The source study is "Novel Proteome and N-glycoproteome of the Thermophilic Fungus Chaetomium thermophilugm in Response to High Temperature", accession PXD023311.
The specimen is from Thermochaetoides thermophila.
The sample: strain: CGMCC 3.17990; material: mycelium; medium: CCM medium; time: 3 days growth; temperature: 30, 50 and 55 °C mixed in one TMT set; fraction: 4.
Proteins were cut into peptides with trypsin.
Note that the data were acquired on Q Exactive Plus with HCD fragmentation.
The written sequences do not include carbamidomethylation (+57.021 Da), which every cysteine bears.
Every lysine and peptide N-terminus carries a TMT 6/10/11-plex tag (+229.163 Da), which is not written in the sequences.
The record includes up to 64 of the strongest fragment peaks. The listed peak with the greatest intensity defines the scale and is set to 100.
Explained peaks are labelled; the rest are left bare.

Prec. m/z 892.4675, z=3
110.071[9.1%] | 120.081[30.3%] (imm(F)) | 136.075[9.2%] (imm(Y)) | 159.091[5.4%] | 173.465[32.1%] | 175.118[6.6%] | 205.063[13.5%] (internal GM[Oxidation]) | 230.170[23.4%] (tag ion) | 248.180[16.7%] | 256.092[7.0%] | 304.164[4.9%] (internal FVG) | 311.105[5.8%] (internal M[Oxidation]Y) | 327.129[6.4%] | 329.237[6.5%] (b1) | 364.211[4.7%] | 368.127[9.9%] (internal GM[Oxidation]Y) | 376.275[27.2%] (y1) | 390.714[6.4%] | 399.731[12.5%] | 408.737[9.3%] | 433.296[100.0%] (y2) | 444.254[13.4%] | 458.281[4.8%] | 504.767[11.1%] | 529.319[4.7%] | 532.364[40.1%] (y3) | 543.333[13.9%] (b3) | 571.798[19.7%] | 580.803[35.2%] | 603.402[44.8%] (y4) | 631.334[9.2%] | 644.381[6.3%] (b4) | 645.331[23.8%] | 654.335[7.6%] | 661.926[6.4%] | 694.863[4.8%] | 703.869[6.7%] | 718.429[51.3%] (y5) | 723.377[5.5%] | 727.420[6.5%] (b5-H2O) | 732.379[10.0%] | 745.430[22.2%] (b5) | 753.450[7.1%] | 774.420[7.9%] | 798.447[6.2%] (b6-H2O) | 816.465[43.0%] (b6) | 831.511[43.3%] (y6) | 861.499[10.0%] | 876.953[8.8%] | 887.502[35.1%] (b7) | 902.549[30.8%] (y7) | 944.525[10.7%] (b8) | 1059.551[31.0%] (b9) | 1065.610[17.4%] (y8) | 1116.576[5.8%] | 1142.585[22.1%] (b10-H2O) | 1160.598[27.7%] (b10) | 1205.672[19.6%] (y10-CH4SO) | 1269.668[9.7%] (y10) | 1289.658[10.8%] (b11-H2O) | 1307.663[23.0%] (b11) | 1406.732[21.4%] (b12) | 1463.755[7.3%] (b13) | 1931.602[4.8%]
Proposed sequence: VVDTTAAGDTFVGM[Oxidation]YALDAVGK [confident]
Modified residues: oxidation on M14 | Explained intensity: 71% | Bond coverage: 20 of 21 | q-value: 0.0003 | Protein: Ribokinase (CTHT_0030580, G0S3T6) | Position in protein: 271-292 | Protein's organism: Chaetomium thermophilum | Measured neutral mass: 2674.381 Da